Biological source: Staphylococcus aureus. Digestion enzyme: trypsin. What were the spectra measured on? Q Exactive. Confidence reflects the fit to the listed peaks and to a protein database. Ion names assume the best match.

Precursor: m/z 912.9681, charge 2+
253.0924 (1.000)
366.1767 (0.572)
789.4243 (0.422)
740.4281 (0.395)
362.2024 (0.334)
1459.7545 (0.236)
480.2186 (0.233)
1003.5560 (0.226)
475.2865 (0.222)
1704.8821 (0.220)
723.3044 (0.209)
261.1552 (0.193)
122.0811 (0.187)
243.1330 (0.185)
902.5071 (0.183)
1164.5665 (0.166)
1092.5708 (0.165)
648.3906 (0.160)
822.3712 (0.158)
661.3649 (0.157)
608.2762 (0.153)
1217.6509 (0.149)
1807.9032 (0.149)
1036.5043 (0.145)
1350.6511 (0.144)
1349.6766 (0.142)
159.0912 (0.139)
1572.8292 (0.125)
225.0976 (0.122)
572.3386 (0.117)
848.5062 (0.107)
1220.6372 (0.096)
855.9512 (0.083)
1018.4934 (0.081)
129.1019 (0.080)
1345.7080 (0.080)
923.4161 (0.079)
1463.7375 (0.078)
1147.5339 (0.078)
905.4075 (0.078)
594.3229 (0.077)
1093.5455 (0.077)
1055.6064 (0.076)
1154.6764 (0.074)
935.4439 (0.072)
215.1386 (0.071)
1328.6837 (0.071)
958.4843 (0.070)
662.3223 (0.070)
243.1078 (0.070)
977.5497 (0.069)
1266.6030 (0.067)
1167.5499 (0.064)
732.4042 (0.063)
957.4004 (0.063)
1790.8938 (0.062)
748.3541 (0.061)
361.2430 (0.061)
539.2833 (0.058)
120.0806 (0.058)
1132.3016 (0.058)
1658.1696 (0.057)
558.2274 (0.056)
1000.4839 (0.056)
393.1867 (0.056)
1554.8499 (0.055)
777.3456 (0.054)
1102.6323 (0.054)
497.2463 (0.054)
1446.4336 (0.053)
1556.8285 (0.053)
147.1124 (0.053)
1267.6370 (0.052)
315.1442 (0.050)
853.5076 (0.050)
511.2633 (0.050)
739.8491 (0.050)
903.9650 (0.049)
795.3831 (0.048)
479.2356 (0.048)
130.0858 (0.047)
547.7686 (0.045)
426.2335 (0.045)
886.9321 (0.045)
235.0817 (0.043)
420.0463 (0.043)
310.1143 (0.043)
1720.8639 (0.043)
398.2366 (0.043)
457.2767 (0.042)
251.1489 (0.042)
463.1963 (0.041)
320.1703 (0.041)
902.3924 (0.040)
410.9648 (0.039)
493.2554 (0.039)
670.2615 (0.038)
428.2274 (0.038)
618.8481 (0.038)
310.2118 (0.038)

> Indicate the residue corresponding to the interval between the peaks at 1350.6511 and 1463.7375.
Between the peaks lies a gap of 113.0864, matching leucine or isoleucine (L/I), for which the residue mass is 113.0841.

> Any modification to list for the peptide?
None.

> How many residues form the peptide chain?
Residues: 16.

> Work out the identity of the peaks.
{"147.1124": "y1 +K", "261.1552": "y2 +N", "362.2024": "y3 +T", "475.2865": "y4 +L", "661.3649": "y5 +W", "732.4042": "y6 +A", "789.4243": "y7 +G", "902.5071": "y8 +I", "1003.5560": "y9 +T", "1102.6323": "y10 +V", "1217.6509": "y11 +D", "1345.7080": "y12 +Q", "1459.7545": "y13 +N", "1572.8292": "y14 +L", "253.0924": "b2 +DH", "366.1767": "b3 +L", "480.2186": "b4 +N", "608.2762": "b5 +Q", "723.3044": "b6 +D", "822.3712": "b7 +V", "923.4161": "b8 +T", "1036.5043": "b9 +I", "1164.5665": "b11 +GA", "1350.6511": "b12 +W", "1463.7375": "b13 +L", "129.1019": "y1-H2O", "130.0858": "y1-NH3", "457.2767": "y4-H2O", "1328.6837": "y12-NH3", "235.0817": "b2-H2O", "463.1963": "b4-NH3", "905.4075": "b8-H2O", "1018.4934": "b9-H2O", "1147.5339": "b11-NH3", "225.0976": "a2", "903.9650": "prec-H2O 2+", "215.1386": "int TI", "243.1078": "int NQ", "251.1489": "int HL", "315.1442": "int GAW", "428.2274": "int IGAW", "159.0912": "imm(W)"}

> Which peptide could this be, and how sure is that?
DHLNQDVTIGAWLTNK
Match probability: 99%
Lower-ranked matches: -

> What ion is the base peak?
The annotation at m/z 253.0924 is b2, which stands for the first 2 residues (DH), charge 1+.

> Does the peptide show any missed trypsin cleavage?
Missed cleavages: none.